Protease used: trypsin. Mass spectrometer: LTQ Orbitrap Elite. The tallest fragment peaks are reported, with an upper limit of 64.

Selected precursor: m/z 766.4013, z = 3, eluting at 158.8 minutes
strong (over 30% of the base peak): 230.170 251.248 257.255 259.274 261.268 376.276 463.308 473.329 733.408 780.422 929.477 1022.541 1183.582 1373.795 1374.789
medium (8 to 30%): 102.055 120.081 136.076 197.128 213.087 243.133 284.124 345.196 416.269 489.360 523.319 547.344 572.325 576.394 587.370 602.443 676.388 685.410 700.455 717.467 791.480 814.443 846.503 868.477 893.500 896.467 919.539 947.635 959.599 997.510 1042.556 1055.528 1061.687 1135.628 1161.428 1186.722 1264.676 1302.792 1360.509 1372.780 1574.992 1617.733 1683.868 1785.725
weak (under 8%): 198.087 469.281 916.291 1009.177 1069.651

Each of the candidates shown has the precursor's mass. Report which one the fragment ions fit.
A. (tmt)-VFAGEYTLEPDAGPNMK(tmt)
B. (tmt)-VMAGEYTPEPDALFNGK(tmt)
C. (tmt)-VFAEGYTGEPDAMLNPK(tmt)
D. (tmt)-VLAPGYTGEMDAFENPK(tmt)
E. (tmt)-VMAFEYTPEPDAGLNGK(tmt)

Best fit: C

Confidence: near certain, 99%
Fragment annotation: [(230.170, "whole tag"), (473.329, "y2"), (1183.582, "b9"), (376.276, "y1"), (733.408, "b5"), (284.124, "GEP internal"), (868.477, "a6"), (896.467, "b6"), (136.076, "imm. Y"), (587.370, "y3"), (102.055, "imm. E"), (120.081, "imm. F"), (676.388, "b4"), (997.510, "b7"), (547.344, "b3"), (700.455, "y4")]